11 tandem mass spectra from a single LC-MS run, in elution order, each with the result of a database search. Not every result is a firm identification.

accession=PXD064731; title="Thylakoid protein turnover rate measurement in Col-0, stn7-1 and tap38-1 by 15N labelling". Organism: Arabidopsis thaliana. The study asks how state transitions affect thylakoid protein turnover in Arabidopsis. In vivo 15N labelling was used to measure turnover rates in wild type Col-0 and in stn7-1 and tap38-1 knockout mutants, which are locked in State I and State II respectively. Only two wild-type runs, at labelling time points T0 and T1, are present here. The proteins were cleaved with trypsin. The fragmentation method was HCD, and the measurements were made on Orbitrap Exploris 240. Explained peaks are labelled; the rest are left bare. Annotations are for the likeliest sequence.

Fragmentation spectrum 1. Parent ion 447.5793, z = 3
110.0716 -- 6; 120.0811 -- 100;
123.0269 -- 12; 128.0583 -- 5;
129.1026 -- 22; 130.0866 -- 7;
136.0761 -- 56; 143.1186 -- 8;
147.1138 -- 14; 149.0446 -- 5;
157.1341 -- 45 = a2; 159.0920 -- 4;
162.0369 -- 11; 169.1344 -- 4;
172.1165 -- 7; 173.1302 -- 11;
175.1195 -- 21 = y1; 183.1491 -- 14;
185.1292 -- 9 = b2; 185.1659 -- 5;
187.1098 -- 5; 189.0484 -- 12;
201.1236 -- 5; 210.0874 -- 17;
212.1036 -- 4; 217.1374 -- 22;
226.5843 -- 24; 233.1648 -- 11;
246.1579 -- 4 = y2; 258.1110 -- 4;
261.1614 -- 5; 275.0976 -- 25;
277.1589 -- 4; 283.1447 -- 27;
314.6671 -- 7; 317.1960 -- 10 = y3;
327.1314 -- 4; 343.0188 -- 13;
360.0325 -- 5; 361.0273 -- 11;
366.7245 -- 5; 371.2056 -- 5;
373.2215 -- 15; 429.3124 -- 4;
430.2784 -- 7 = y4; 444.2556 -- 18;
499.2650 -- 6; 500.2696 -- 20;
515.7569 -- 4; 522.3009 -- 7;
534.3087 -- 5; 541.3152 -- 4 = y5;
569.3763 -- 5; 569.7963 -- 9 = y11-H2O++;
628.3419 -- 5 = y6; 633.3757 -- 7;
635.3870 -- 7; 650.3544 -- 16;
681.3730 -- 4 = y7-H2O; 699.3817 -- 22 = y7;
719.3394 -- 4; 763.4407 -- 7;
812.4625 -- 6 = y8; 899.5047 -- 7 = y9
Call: ALQESLASE(-18.01)LAAR
Conf.: possible
Alternatives: ALQESLAS(-18.01)ELAAR - unlikely
Precursor neutral mass: 1339.716 Da

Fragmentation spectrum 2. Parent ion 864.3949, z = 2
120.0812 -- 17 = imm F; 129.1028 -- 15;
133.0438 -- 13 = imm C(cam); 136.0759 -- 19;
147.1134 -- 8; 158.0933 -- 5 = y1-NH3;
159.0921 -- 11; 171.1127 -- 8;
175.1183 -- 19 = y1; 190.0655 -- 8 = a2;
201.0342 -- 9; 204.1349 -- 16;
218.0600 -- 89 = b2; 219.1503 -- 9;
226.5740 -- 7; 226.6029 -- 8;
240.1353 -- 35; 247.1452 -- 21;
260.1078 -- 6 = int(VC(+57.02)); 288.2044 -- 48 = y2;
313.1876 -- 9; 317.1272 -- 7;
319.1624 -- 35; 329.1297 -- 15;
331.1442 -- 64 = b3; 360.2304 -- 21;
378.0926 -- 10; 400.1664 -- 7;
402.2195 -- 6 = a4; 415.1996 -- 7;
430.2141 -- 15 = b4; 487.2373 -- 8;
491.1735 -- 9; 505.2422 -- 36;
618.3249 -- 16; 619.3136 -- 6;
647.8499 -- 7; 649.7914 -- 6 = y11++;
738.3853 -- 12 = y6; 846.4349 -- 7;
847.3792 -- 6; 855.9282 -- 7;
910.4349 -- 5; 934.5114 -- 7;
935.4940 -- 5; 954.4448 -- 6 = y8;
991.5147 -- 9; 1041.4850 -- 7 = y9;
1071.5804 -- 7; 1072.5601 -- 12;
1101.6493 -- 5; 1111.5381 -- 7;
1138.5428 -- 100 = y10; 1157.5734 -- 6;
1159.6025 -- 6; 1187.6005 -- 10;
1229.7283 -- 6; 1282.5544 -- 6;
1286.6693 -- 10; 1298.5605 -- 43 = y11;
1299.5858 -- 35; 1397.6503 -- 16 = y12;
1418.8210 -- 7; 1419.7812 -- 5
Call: GC(+57.02)IVC(+57.02)PSTDSTFDLR
Conf.: confident
Formula: C71H114N20O26S2
Mass error: +5.7 ppm
Precursor neutral mass: 1726.775 Da

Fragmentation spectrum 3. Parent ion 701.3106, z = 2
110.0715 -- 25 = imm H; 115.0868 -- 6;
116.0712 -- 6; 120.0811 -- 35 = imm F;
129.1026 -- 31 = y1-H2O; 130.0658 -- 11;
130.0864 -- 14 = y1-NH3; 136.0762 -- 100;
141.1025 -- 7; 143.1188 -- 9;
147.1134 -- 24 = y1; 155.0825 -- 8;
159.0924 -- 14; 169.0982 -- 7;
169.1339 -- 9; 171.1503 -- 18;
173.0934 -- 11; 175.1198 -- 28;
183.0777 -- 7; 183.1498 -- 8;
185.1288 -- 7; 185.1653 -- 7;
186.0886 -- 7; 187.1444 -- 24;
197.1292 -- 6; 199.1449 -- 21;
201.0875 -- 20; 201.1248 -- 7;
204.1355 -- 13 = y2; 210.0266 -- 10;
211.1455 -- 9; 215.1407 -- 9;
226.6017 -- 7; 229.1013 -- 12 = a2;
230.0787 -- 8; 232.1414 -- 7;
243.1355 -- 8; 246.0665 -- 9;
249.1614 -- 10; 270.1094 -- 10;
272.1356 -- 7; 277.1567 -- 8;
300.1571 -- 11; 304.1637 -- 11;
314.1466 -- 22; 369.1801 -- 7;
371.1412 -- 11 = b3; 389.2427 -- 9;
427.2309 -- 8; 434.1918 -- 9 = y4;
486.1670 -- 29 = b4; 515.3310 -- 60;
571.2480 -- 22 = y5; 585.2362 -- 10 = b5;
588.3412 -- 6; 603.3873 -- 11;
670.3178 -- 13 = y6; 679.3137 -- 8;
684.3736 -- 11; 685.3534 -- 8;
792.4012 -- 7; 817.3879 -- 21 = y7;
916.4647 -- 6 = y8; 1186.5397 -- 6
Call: C(+39.99)LNDVFVHDDGK
Conf.: likely
Precursor neutral mass: 1400.607 Da

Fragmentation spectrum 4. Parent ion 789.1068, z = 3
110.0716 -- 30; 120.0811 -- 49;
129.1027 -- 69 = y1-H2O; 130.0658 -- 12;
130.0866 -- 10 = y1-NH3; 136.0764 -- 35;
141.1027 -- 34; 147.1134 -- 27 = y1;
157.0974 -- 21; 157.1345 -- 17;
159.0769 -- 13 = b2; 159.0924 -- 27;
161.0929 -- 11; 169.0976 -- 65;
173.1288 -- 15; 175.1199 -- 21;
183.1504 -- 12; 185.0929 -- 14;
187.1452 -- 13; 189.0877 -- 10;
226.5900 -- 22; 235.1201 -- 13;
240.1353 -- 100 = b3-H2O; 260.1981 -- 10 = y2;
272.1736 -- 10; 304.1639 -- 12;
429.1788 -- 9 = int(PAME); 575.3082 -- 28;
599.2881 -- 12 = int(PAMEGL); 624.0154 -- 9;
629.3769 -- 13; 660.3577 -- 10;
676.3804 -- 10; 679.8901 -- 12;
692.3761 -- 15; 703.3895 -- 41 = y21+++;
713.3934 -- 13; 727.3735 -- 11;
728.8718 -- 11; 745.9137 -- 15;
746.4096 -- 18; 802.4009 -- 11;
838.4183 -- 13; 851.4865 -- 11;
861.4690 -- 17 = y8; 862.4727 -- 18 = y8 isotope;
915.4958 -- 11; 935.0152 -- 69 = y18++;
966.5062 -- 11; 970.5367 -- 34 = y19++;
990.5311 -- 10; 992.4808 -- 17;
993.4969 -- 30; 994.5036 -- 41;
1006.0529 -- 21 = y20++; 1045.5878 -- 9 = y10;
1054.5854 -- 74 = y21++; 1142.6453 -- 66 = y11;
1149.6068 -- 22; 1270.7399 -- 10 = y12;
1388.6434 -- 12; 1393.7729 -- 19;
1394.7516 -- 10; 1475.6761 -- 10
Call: ASVPAAPAMEGLKPAISLSENALK
Conf.: probable
Formula: C104H177N27O33S
Mass error: +11.1 ppm
Precursor neutral mass: 2364.299 Da

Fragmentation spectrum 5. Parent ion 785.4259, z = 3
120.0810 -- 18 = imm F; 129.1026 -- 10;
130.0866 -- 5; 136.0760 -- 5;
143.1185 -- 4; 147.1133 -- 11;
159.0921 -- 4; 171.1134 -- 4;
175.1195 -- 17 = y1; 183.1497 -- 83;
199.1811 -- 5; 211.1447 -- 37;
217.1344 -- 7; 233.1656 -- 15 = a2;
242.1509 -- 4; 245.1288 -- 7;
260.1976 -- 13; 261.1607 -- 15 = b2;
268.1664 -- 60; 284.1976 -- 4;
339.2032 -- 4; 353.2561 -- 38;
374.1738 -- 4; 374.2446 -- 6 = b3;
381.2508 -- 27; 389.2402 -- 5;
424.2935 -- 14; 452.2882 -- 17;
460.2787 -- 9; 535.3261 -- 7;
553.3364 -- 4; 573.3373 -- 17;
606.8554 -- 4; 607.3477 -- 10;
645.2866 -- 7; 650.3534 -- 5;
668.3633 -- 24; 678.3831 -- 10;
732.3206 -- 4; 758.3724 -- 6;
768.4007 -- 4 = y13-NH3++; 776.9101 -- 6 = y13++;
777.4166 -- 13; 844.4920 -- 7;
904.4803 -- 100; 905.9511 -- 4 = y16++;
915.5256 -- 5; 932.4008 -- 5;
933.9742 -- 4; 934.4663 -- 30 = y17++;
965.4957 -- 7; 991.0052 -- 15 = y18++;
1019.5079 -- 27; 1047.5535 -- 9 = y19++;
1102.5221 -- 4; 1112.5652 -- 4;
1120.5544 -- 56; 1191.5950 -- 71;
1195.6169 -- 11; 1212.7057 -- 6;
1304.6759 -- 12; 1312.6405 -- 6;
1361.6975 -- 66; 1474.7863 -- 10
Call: FILIGSGNPEEGELRPQ(+0.98)LLDR
Conf.: unlikely
Precursor neutral mass: 2353.256 Da

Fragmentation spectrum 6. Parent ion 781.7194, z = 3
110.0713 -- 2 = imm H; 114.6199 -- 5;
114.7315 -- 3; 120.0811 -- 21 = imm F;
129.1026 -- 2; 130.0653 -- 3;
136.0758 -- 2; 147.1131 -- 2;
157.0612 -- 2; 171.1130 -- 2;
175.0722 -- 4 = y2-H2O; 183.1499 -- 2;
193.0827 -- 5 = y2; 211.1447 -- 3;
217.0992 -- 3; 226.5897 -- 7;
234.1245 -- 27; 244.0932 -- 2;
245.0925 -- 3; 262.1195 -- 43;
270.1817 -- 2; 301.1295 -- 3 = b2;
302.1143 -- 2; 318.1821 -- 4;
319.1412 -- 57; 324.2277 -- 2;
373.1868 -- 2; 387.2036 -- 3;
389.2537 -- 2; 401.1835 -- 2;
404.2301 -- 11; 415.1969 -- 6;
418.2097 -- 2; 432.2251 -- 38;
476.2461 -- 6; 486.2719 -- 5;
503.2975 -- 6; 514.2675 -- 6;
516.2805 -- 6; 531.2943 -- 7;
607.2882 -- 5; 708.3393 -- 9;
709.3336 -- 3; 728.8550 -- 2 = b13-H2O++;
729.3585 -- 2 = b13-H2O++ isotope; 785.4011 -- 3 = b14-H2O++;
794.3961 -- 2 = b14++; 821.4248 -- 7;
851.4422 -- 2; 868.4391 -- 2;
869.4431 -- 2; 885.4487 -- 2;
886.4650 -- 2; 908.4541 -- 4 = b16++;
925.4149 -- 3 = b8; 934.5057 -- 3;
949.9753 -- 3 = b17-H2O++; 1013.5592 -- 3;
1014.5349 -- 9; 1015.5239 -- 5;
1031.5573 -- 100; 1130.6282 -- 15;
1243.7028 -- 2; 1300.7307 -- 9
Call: NWATHLSDPLHTTIIDTFSSS
Conf.: possible
Precursor neutral mass: 2342.136 Da

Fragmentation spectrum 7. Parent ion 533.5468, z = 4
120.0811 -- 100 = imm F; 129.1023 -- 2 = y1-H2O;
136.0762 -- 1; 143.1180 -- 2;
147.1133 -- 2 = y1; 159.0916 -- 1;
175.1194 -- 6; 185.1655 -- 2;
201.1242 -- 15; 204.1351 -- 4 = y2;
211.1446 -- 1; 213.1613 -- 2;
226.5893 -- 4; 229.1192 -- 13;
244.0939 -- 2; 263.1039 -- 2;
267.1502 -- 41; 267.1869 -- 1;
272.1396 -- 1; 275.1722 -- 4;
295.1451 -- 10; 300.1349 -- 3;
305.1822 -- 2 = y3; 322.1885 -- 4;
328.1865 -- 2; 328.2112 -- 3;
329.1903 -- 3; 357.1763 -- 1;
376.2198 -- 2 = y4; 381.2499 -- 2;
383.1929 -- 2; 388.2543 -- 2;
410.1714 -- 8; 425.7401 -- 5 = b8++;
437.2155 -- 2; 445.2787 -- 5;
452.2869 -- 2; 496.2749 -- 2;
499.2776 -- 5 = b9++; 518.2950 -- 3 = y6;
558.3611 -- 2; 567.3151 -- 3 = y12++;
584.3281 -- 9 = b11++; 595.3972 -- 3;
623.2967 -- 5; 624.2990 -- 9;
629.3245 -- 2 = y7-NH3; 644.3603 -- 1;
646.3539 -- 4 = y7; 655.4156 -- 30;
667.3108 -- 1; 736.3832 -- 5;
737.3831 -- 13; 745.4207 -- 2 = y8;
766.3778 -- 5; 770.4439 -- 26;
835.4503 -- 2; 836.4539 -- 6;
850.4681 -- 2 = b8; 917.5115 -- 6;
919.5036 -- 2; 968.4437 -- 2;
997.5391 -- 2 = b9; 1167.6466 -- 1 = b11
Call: HARLAMVAFLGFAVQAAATGK at M+1
Conf.: confident
Formula: C97H156N28O24S
Precursor neutral mass: 2130.158 Da (M+1 peak)

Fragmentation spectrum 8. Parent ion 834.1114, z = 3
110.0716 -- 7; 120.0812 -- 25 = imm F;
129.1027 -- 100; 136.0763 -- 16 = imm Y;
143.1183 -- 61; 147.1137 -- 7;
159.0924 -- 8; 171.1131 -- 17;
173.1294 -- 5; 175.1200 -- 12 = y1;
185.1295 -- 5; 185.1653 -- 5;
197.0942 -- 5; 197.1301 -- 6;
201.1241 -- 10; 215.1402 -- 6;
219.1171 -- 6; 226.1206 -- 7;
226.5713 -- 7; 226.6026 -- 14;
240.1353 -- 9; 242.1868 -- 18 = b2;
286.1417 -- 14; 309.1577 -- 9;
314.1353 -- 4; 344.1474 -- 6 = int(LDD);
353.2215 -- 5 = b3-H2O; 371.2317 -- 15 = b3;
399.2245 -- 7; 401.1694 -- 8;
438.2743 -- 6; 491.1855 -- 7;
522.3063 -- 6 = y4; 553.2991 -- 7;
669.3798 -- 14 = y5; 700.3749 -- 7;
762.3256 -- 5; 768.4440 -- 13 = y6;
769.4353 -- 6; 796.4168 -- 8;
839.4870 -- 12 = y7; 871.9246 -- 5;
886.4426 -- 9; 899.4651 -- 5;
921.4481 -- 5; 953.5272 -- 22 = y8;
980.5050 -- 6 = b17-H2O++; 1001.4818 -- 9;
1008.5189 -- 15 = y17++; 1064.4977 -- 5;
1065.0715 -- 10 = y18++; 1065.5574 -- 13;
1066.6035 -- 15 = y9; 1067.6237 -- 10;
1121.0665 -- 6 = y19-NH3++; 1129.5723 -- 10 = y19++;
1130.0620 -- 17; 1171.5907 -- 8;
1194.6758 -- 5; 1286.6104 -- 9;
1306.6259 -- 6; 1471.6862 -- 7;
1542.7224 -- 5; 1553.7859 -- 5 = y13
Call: LKELGYELDDEKLNAVFSLFR at M+1
Conf.: confident
Formula: C115H179N27O35
Precursor neutral mass: 2499.312 Da (M+1 peak)

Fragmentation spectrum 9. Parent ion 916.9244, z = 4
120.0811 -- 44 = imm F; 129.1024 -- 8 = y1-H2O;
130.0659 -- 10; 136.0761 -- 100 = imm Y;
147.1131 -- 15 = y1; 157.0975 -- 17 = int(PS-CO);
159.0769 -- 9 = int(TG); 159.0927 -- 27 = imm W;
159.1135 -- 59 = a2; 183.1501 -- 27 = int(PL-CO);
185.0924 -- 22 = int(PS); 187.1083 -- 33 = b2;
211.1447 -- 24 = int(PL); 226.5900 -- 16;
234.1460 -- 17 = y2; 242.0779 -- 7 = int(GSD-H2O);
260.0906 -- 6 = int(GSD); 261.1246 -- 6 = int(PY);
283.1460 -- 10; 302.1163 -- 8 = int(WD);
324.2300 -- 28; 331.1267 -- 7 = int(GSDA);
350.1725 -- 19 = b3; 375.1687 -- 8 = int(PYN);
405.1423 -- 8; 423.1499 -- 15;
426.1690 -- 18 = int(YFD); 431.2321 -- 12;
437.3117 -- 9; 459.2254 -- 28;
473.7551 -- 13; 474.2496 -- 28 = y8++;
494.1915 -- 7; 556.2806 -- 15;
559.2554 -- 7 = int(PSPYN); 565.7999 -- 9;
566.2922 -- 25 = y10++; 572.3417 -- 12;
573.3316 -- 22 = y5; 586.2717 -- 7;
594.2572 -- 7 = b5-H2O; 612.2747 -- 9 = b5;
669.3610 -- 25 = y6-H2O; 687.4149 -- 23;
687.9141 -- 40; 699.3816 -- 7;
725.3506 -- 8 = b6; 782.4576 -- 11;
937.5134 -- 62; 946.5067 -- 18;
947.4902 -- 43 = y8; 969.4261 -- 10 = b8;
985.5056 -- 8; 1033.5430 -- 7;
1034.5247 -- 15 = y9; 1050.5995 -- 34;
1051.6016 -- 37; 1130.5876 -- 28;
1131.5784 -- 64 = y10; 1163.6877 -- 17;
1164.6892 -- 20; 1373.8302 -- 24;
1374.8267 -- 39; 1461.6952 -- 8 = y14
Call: SVYFDLEDLGNTTGQWDVYGSDAPSPYNPLQ(+0.98)SK
Conf.: possible
Alternatives: SVYFDLEDLGNTTGQWDVYGSDAPSPYN(+0.98)PLQSK - unlikely
Precursor neutral mass: 3663.668 Da

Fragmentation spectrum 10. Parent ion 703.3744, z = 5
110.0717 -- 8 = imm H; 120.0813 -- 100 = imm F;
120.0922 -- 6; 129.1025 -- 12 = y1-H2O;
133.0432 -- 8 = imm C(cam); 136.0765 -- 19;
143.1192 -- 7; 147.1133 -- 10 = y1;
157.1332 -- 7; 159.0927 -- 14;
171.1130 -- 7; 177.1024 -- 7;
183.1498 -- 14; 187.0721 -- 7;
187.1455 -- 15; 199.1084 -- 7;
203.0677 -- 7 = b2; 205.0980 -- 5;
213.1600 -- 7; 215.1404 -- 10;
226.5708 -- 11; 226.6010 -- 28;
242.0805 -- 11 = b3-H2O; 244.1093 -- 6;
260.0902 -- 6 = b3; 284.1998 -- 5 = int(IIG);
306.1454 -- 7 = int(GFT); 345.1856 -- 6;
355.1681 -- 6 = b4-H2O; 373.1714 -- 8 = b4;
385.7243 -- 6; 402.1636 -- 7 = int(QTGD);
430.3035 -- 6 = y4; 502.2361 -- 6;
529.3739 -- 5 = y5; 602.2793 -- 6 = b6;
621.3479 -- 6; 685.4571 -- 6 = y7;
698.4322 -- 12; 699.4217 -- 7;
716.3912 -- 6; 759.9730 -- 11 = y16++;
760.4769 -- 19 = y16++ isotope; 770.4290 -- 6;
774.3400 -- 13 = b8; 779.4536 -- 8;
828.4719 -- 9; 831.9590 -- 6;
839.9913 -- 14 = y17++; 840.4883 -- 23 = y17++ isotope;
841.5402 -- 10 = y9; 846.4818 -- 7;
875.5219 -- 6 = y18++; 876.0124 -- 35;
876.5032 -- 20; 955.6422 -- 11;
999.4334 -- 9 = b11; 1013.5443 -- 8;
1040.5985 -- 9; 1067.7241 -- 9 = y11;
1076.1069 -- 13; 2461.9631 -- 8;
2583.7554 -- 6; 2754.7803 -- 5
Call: DSGLQTGDPAGFTLADTLAC(+57.02)GTVGHIIGVGVVLGLK at M+3
Conf.: probable
Formula: C154H253N41O50S
Precursor neutral mass: 3511.836 Da (M+3 peak)

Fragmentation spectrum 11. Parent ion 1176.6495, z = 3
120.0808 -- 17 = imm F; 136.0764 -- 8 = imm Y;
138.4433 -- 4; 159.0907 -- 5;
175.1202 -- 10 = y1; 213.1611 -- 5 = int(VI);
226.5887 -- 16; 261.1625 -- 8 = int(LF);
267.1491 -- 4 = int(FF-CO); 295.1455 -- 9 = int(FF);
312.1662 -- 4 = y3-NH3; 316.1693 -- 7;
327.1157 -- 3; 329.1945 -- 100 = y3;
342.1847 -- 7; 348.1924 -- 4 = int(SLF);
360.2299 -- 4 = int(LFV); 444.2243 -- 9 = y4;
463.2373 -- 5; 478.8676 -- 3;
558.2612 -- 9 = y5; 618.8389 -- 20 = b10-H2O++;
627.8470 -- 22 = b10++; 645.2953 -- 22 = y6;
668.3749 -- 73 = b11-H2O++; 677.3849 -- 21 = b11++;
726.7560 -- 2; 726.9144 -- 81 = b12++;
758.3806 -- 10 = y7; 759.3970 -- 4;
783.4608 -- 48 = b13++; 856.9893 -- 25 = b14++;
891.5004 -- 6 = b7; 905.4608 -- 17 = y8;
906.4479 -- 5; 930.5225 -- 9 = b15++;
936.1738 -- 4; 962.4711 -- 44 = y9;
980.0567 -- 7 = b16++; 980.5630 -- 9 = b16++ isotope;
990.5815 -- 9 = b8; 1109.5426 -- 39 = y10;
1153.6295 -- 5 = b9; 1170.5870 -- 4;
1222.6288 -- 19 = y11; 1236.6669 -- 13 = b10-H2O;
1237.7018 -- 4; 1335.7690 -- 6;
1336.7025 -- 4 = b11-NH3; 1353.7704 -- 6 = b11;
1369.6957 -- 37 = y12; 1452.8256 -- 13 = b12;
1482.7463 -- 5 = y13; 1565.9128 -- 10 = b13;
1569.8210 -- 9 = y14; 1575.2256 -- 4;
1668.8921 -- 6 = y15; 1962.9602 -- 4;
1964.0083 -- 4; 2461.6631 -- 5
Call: (+27.99)-M(+15.99)LTLKLFVYTVVIFFVSLFIFGFLSNDPGR
Conf.: unlikely
Precursor neutral mass: 3526.927 Da